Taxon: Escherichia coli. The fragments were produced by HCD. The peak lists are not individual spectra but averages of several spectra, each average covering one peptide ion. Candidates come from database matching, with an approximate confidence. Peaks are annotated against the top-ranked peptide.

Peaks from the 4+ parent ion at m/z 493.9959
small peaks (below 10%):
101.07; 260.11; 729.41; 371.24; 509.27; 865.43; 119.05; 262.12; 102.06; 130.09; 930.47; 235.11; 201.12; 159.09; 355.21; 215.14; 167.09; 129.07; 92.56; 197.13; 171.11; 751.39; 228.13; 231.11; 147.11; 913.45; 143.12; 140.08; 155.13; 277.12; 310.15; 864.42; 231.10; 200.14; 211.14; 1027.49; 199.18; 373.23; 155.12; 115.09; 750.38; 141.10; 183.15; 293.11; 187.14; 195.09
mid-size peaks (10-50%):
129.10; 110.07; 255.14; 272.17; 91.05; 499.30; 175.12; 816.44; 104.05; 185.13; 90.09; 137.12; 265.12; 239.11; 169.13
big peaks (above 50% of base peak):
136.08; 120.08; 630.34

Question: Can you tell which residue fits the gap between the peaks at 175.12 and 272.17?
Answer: The peaks are 97.05 apart, matching proline (P) with residue mass 97.05.

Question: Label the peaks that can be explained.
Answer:
| m/z | ion |
|---|---|
| 136.08 | imm(Y) |
| 120.08 | imm(F) |
| 630.34 | y5 |
| 255.14 | y2-NH3 |
| 272.17 | y2 |
| 499.30 | y4 |
| 175.12 | y1 |
| 816.44 | y7 |
| 104.05 | imm(M) |
| 169.13 | int VP-CO |
| 101.07 | imm(Q) |
| 260.11 | int MQ |
| 729.41 | y6 |
| 371.24 | y3 |
| 262.12 | int FN |
| 102.06 | imm(E) |
| 930.47 | y8 |
| 197.13 | int VP |
| 228.13 | int QV |
| 231.11 | int VM |
| 913.45 | y8-NH3 |
| 277.12 | int EF |
| 231.10 | int TE |
| 200.14 | int QV-CO |

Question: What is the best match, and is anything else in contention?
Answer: KLM(ox)TEFNYNSVMQVPR, 98%

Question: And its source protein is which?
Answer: Large ribosomal subunit protein uL5 (rplE, P62399), residues 15 to 30.

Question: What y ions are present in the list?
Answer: y1, y2, y3, y4, y5, y6, y7 and y8.

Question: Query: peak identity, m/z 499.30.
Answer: The signal at m/z 499.30 is annotated y4: the last 4 residues (QVPR), charge 1+.